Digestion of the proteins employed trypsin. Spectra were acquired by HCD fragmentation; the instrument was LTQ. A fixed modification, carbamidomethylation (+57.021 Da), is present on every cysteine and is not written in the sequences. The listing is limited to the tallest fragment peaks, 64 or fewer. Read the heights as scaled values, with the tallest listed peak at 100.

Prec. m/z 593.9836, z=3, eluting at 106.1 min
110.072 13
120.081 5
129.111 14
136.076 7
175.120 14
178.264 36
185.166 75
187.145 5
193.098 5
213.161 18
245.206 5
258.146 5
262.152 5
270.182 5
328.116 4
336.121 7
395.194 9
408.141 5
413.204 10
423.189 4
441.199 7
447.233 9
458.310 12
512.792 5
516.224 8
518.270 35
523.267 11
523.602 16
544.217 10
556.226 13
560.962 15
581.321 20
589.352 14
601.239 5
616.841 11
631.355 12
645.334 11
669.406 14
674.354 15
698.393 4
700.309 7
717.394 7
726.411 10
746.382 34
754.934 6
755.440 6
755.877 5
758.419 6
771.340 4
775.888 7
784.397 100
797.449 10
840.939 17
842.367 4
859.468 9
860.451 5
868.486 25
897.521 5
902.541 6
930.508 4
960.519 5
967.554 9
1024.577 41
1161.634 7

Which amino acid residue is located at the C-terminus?
Arginine [R].

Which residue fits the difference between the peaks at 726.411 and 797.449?
The separation is 71.038, consistent with alanine (A) at residue mass 71.037.

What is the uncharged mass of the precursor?
M = (m/z − 1.00728) × 3 = 1778.929 Da.

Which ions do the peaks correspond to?
175.120 y1+ +R; 458.310 y4+ +GLL; 589.352 y5+ +M; 726.411 y6+ +H; 797.449 y7+ +A; 868.486 y8+ +A; 967.554 y9+ +V; 1024.577 y10+ +G; 512.792 y10++; 1161.634 y11+ +H; 581.321 y11++; 616.841 y12++ +A; 674.354 y13++ +D; 784.397 y15++ +GY; 523.267 y15+++; 840.939 y16++ +I; 560.962 y16+++; 213.161 b2+ +VI; 270.182 b3+ +G; 775.888 y15-NH3++; 185.166 a2+; 336.121 GYD internal; 110.072 Imm-H; 136.076 Imm-Y; 523.602 y15+++ isotope

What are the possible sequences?
VIGYDAHGVAAHMGLLR
Estimated confidence: 0.99